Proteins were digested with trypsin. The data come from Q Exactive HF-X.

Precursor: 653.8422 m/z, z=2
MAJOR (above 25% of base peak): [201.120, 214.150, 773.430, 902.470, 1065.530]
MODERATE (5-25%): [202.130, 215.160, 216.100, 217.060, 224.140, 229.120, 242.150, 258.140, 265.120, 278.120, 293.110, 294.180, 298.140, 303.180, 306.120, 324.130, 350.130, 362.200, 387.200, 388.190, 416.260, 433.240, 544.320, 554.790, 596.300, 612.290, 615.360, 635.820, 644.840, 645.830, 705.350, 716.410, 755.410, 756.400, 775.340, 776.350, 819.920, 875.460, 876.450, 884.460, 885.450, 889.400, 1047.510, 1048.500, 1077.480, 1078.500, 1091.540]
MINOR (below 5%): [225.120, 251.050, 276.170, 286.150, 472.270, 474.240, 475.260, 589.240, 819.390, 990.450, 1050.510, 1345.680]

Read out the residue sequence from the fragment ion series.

Precursor m/z 653.8422 at 2+ works out to 1305.670 Da neutral mass.

y series, reading in from the C-terminus, initial value water plus a proton (19.018):
y2 303.180: +284.162 = a gap consistent with Q + R
y3 416.260: +113.080 = L/I
y4 544.320: +128.060 = Q
y5 615.360: +71.040 = A
y6 716.410: +101.050 = T
y7 773.430: +57.020 = G
y8 902.470: +129.040 = E
y9 1065.530: +163.060 = Y
Intact peptide (MH+) less the final y ion: 241.15 = a gap consistent with L/I + Q

From these steps alone: [241.15]YEGTAQL[284.162]. L = Leu or Ile.

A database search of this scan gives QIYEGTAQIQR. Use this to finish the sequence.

QI accounts for the 241.15 gap (calc. 241.143).
QR accounts for the 284.162 gap (calc. 284.160).
The whole peptide comes to 1305.668 Da, against 1305.670 measured.

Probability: 99%
Fragment matches:
* 224.14 = b(2)-18
* 225.12 = b(2)-17
* 242.15 = b(2)
* 286.15 = y(2)-17
* 303.18 = y(2)
* 387.20 = b(3)-18
* 388.19 = b(3)-17
* 416.26 = y(3)
* 544.32 = y(4)
* 615.36 = y(5)
* 644.84 = p-18(2+)
* 716.41 = y(6)
* 755.41 = y(7)-18
* 756.40 = y(7)-17
* 773.43 = y(7)
* 884.46 = y(8)-18
* 885.45 = y(8)-17
* 902.47 = y(8)
* 1047.51 = y(9)-18
* 1048.50 = y(9)-17
* 1065.53 = y(9)